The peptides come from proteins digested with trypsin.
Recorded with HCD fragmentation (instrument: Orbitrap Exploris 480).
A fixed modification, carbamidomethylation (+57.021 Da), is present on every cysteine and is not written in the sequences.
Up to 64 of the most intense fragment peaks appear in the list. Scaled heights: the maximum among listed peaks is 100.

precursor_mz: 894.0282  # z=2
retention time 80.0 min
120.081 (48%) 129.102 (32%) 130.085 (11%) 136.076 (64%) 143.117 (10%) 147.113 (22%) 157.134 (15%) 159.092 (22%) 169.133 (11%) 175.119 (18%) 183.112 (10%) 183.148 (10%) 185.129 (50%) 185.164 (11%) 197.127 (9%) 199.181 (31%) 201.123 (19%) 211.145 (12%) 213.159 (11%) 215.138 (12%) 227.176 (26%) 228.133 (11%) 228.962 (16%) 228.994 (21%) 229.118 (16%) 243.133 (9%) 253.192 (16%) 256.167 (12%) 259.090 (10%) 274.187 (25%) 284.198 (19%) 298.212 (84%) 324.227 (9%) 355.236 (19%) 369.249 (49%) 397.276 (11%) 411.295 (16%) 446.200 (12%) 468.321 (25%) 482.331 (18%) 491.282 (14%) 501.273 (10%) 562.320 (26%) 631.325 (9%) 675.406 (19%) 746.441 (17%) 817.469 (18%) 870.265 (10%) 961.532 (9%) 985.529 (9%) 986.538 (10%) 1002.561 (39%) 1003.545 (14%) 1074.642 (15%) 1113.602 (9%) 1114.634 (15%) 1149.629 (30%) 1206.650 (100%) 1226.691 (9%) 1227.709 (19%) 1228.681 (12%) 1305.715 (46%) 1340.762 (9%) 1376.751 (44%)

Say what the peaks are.
147.11	y(1) +K
491.28	y(5)
562.32	y(6) +A
675.41	y(7) +I
746.44	y(8) +A
817.47	y(9) +A
1002.56	y(11) +GQ
1149.63	y(12) +F
1206.65	y(13) +G
1305.72	y(14) +V
1376.75	y(15) +A
185.13	b(2) +LA
298.21	b(3) +L
411.30	b(4) +I
482.33	b(5) +A
129.10	y(1)-H2O
130.09	y(1)-NH3
201.12	y(2)-NH3
985.53	y(11)-NH3
157.13	a(2)
199.18	internal LI-CO
227.18	internal LI
228.13	internal AVG
256.17	internal AAI
284.20	internal IAV
369.25	internal ALIA
120.08	imm. F
986.54	y(11)-NH3 13C

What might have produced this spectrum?
LALIAVGFGQAAIASSVAK
Assignment confidence: very strong